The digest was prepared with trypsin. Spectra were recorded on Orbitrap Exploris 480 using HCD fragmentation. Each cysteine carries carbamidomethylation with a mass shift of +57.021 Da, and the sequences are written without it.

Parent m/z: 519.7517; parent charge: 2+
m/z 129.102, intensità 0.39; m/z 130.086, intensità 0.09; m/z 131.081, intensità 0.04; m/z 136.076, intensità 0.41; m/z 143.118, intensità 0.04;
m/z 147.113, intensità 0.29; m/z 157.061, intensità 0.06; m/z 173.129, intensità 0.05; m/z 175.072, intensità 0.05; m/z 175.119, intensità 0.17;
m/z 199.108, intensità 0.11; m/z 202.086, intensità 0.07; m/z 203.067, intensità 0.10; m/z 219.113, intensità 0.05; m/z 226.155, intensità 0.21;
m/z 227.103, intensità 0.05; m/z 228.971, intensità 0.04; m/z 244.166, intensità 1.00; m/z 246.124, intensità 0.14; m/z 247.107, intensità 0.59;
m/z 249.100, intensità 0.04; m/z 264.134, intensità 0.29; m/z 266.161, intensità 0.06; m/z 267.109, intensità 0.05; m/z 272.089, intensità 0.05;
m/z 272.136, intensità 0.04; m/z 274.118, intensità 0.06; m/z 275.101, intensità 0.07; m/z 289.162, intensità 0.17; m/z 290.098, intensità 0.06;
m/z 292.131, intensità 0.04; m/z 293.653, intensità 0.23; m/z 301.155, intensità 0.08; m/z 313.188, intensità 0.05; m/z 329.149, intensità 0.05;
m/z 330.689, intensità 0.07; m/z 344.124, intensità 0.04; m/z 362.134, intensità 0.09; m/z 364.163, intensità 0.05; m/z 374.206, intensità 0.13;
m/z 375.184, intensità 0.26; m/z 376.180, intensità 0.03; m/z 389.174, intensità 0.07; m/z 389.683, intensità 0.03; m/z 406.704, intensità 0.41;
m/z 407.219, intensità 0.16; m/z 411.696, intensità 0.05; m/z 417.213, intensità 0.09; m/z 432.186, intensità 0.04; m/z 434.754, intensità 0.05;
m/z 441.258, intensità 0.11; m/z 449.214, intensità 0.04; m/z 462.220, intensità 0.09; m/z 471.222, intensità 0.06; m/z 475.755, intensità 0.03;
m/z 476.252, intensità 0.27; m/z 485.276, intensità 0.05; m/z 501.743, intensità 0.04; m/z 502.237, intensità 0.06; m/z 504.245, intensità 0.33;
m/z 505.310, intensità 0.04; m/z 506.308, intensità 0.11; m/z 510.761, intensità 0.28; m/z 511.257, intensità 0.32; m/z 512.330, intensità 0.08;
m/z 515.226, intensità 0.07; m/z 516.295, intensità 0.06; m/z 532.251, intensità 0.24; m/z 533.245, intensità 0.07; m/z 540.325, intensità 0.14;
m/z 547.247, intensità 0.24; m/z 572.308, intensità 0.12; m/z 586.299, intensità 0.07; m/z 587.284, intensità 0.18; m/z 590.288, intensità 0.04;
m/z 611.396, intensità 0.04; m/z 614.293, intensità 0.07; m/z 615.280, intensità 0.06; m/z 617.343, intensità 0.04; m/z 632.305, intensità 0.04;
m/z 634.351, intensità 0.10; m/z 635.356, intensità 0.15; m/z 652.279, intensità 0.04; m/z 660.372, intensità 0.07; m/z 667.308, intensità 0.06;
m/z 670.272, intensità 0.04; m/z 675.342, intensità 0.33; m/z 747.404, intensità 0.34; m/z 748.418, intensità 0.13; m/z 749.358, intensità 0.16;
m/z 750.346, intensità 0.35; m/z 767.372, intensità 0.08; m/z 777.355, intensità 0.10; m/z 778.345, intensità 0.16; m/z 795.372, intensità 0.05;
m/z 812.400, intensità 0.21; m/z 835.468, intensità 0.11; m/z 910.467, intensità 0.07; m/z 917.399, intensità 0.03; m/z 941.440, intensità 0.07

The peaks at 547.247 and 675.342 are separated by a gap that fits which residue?
The separation is 128.095, consistent with lysine (K) at residue mass 128.095.

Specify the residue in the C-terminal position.
Residue: arginine (R).

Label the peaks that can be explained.
y1 +R (175.119); y2 +N (289.162); y4 +EE (547.247); y5 +K (675.342); y6 +H (812.400); y6^2+ (406.704); y7 +E (941.440); y7^2+ (471.222); b2 +PE (227.103); b3 +H (364.163); b6 +KEE (750.346); y2-NH3 (272.136); y6-NH3 (795.372); y7-H2O^2+ (462.220); a2 (199.108)

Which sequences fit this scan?
PEHKEENR (99%)

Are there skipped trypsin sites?
Count: 1. Location: after K4.

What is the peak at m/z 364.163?
mz=364.163; ion=b3; description=the first 3 residues (PEH), charge 1+

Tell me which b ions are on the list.
b2, b3 and b6.

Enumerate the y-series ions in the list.
y1, y2, y4, y5, y6 and y7.